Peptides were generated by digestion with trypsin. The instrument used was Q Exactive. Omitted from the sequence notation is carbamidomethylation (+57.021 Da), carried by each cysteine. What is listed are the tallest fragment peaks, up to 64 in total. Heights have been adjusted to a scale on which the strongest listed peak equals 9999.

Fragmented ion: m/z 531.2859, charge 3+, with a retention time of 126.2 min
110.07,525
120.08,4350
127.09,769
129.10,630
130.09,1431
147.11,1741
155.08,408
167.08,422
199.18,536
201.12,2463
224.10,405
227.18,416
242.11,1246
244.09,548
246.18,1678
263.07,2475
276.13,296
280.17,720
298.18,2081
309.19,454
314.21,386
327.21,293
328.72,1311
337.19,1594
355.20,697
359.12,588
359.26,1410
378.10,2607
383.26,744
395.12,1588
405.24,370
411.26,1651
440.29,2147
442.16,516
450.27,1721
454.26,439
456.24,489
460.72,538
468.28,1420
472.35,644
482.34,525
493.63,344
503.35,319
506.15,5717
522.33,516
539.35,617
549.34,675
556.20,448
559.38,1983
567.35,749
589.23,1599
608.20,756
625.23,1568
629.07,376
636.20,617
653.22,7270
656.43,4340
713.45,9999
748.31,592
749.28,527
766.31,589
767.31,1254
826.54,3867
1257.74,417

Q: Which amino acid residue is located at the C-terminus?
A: The residue is lysine (K).

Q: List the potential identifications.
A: M(ox)DDQFLIGPSLLVK [0.99]

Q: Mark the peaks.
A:
mz,ion
147.11,y1
246.18,y2
359.26,y3
472.35,y4
559.38,y5
656.43,y6
328.72,y6++
713.45,y7
826.54,y8
263.07,b2
378.10,b3
506.15,b4
653.22,b5
766.31,b6
129.10,y1-H2O
130.09,y1-NH3
442.16,b4-CH4SO
589.23,b5-CH4SO
636.20,b5-NH3
749.28,b6-NH3
625.23,a5
127.09,int. GP-CO
155.08,int. GP
199.18,int. LI-CO
201.12,int. SL
224.10,int. GPS-H2O
227.18,int. LI
242.11,int. GPS
244.09,int. DQ
276.13,int. QF
280.17,int. PSL-H2O
298.18,int. PSL
314.21,int. SLL
355.20,int. IGPS
359.12,int. DDQ
411.26,int. PSLL
120.08,imm F